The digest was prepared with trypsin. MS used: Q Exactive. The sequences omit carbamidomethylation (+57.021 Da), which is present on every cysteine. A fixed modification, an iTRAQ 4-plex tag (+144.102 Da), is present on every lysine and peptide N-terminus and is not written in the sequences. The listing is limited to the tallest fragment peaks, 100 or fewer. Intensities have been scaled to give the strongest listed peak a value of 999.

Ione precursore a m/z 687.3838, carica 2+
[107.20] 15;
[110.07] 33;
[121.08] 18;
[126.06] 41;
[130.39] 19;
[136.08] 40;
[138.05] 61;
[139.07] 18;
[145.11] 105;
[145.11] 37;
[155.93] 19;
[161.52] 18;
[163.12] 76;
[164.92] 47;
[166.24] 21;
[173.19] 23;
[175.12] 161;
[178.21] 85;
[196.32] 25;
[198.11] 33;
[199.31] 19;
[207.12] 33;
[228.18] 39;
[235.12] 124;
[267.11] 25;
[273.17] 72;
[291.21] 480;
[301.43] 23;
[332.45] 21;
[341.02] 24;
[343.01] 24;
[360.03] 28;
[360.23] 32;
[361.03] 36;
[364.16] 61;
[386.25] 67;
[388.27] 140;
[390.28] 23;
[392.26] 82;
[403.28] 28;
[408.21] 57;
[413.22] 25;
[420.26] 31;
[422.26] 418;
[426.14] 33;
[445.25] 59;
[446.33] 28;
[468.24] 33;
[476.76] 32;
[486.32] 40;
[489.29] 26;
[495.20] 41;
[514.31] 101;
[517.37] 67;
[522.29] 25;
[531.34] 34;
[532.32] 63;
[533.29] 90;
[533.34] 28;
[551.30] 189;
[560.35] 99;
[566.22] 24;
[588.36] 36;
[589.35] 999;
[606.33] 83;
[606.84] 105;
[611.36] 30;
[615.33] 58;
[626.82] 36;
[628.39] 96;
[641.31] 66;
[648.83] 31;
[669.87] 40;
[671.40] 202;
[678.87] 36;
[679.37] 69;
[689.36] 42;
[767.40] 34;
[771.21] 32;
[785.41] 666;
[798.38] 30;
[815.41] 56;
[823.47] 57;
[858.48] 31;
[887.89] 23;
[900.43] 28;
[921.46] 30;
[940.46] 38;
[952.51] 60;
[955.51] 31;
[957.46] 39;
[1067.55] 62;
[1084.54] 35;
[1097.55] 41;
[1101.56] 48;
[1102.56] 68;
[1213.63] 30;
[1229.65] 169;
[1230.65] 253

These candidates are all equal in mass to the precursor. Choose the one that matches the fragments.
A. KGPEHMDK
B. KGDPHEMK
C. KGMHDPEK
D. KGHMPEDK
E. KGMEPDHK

Option: B; peptide: KGDPHEMK. Matched b and y ion counts: 3 for A, 10 for B, 4 for C, 3 for D and 3 for E.

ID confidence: 0.99
Identified fragments:
* 291.21 = y1
* 422.26 = y2
* 551.30 = y3
* 785.41 = y5
* 900.43 = y6
* 957.46 = y7
* 589.35 = b3
* 823.47 = b5
* 952.51 = b6
* 476.76 = b6++
* 533.29 = y3-H2O
* 767.40 = y5-H2O
* 446.33 = a2
* 678.87 = parent-NH3++
* 207.12 = int. PH-CO
* 235.12 = int. PH
* 267.11 = int. HE
* 364.16 = int. PHE
* 495.20 = int. PHEM
* 110.07 = Imm-H
* 145.11 = intact tag